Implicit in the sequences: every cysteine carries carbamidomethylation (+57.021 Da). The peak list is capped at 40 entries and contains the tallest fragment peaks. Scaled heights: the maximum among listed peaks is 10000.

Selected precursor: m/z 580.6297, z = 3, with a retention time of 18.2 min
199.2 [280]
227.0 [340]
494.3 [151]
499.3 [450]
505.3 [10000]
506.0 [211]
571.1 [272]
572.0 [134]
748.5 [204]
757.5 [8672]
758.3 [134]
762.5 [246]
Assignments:
757.5  y12^2
505.3  y12^3
227.0  b2 +LL
571.1  b10^2
748.5  y12-H2O^2
199.2  a2
Call: LLPQSEEEITRCHK (confidence 60%); alternatively something else (confidence 40%)
Neutral mass: 1738.867 Da

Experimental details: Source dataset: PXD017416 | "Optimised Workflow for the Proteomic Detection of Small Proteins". This one is from Bacillus subtilis subsp. subtilis str. 168. Sample conditions: strain: 168 trp+; material: cells (intracellular proteins); extract: Lys-C digest; method: LTQ Orbitrap Elite, CID. Fragmentation technique: CID. MS2 resolution: low (0.5 m/z tolerance).